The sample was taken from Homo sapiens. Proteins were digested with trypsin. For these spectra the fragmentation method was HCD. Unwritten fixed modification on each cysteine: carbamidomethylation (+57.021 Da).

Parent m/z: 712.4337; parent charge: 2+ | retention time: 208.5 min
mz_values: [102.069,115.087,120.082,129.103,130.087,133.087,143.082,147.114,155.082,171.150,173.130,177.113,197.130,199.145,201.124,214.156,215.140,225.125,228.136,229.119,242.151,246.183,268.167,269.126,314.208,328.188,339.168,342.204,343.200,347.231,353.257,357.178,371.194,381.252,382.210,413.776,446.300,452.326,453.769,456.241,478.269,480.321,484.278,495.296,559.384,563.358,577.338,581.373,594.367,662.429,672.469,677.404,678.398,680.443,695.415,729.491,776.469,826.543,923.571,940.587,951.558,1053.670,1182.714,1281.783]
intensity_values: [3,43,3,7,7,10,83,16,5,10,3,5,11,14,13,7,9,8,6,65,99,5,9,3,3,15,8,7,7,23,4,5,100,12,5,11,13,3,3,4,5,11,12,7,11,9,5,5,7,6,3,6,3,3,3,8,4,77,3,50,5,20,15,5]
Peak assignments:
147.114: y1 +K
246.183: y2 +V
347.231: y3 +T
446.300: y4 +V
559.384: y5 +L
672.469: y6 +L
729.491: y7 +G
826.543: y8 +P
413.776: y8^2+
940.587: y9 +N
1053.670: y10 +I
1182.714: y11 +E
1281.783: y12 +V
143.082: b1 +[+43.0058]-V
242.151: b2 +V
371.194: b3 +E
484.278: b4 +I
129.103: y1-H2O
130.087: y1-NH3
115.087: a1
214.156: a2
343.200: a3
155.082: int PG
173.130: int VT-CO
201.124: int VT
228.136: int IN
229.119: int VE
268.167: int PGL
269.126: int NPG
314.208: int LVT
339.168: int EIN-H2O
342.204: int VEI
357.178: int EIN
381.252: int PGLL
382.210: int INPG
480.321: int PGLLV
Leading candidate: [+43.0058]-VVEINPGLLVTVK
Reliability: 0.99
Chemical formula: C65H114N16O19
Calculated monoisotopic mass: 1422.8446 Da
Mass error: +5.8 ppm
Intensity explained: 82%
Bond coverage: 12 of 12
Protein: Peroxisomal sarcosine oxidase (PIPOX, Q9P0Z9)
Position in protein: 175-187
Order not fixed by the main ion series: none